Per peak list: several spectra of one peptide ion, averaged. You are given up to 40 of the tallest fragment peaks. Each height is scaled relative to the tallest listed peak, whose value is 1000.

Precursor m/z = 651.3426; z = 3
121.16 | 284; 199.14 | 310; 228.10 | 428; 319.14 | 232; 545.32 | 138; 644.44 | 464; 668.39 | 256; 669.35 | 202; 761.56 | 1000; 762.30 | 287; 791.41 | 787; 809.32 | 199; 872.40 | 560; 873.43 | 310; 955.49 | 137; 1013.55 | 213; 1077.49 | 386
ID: IGFIGLGAM(+15.99)GFGM(+15.99)ASHLLK (confidence 0.60) / anything else (confidence 0.40)
What each peak is:
668.39 → y6
761.56 → y15 2+
809.32 → y16-H2O 2+ or y16-NH3 2+
872.40 → y8
873.43 → y8 M+1

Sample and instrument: The sample was taken from Zea mays. Precursors were fragmented using HCD. Fragments were measured at unit resolution, so match them within 0.5 m/z.